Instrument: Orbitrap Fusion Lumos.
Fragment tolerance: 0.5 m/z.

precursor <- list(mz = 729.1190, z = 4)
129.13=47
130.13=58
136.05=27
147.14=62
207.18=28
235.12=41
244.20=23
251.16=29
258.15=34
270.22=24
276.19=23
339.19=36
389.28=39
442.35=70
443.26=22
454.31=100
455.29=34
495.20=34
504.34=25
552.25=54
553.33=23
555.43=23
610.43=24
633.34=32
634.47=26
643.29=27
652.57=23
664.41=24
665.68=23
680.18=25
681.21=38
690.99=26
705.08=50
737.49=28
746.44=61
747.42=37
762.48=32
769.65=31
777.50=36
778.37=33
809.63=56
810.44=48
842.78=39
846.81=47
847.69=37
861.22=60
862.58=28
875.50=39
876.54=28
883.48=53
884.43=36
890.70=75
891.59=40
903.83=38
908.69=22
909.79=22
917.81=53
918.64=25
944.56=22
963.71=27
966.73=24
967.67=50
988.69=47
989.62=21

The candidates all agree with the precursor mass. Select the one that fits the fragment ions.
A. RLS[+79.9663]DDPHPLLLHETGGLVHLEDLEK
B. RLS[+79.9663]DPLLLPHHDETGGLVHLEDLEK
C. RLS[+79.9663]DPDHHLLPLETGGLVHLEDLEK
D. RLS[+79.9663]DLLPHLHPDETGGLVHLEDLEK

It is B, RLS[+79.9663]DPLLLPHHDETGGLVHLEDLEK. Matched ions (b and y): 15 for A, 25 for B, 17 for C and 22 for D.

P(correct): 0.99
Peak annotations:
129.13  a1 or y1-18
147.14  y1
270.22  b2
276.19  y2
389.28  y3
454.31  b4-98
455.29  b4-98 M+1
504.34  y4
552.25  b4
553.33  b4 M+1
610.43  y16^3
633.34  y5
664.41  b6-98
705.08  p-98^4
746.44  y6
747.42  y6 M+1
762.48  b6
777.50  b7-98
842.78  b22^3
846.81  y15^2
861.22  b16-98^2
875.50  b7
883.48  y7
884.43  y7 M+1
909.79  b16^2
963.71  y17^2
966.73  b17^2
988.69  b8
989.62  b8 M+1